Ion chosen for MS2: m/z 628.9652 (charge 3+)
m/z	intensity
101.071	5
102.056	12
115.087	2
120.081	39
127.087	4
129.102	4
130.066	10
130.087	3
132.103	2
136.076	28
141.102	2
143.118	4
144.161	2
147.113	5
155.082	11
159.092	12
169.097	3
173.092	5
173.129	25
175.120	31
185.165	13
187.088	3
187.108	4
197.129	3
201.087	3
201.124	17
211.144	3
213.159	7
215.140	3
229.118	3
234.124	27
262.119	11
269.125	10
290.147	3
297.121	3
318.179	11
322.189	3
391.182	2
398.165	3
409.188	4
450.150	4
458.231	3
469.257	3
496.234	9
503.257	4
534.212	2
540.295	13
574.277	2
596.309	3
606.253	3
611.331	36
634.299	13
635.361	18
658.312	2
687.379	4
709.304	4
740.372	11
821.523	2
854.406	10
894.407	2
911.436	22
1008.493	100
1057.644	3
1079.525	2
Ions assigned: 102.06 [imm E], 120.08 [imm F], 127.09 [GP-CO internal], 141.10 [PA-CO internal], 155.08 [GP internal], 159.09 [imm W], 169.10 [PA internal], 173.09 [EA-CO internal], 175.12 [y1], 201.09 [EA internal], 234.12 [a2], 262.12 [b2], 269.13 [PGN internal], 322.19 [y2], 391.18 [b3-H2O], 398.17 [PGNE internal], 409.19 [b3], 469.26 [y3], 496.23 [y9-NH3++], 540.30 [y4], 611.33 [y5], 709.30 [b6], 740.37 [y6], 854.41 [y7], 894.41 [y8-NH3], 911.44 [y8], 1008.49 [y9], 1079.53 [y10]
Matches:
- NFFGWGPAPGNEAAFFR (99%)
Mods: none; Calculated monoisotopic mass: 1883.8744 Da; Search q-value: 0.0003; Source protein: Protein phosphatase 2C, putative (Tb06.28P18.780, Q585N1); Location: 358-374; Organism: Trypanosoma brucei; Order taken from the database: N1-F2, G4-G6

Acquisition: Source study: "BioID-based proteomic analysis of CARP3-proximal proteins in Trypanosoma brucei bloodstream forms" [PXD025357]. Biological source: Trypanosoma brucei. Experimental condition: material: cells; time: bloodstream form. The peptides come from proteins digested with trypsin. For these measurements the instrument was Q Exactive. Where isotope peaks gave a fragment's charge, it was converted to its singly charged m/z.